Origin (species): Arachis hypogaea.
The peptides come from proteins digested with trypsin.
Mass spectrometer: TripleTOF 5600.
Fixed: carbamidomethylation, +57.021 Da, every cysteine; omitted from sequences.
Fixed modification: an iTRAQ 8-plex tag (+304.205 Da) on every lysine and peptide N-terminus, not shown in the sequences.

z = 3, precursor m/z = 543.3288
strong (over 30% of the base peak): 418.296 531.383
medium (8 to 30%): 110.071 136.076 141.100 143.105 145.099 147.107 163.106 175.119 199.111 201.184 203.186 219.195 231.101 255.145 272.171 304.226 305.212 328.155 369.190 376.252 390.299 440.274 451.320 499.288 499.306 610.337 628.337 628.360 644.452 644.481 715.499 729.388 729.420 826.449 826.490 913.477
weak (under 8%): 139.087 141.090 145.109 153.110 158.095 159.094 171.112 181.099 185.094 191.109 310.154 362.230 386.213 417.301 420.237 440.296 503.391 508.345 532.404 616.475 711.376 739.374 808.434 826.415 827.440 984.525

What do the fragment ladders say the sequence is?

The precursor's neutral mass is 1626.965 Da, given m/z 543.3288 and charge 3+.

y series (read from the C-terminus; start 19.018, water plus a proton):
y1 175.119: +156.101 = R
y2 272.171: +97.052 = P
y3 386.213: +114.042 = N
y4 499.306: +113.093 = L/I
y5 628.337: +129.031 = E
y6 729.388: +101.051 = T
y7 826.449: +97.061 = P
y8 913.477: +87.028 = S
y9 984.525: +71.048 = A
MH+ - last y ion: 643.45 = an unread stretch

b series, reading in from the N-terminus, initial value a proton (1.007):
b1 418.296: +417.289 = L/I with the terminal +304.21
b2 531.383: +113.087 = L/I
b3 644.452: +113.069 = L/I
b4 715.499: +71.047 = A

Sequence matched: LLLASPTEINPR (theoretical mass 1626.961 Da). The mass differences alone cannot distinguish L from I.

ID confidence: confident
Fragment annotation: y1-NH3 = 158.095; y1 = 175.119; y2-NH3 = 255.145; y2 = 272.171; whole tag = 305.212; y3-NH3 = 369.190; y3 = 386.213; a1 = 390.299; b1 = 418.296; y4 = 499.306; a2 = 503.391; b2 = 531.383; y5-H2O = 610.337; a3 = 616.475; y5 = 628.337; b3 = 644.452; y6-H2O = 711.376; b4 = 715.499; y6 = 729.388; y7-H2O = 808.434; y7 = 826.449; y8 = 913.477; y9 = 984.525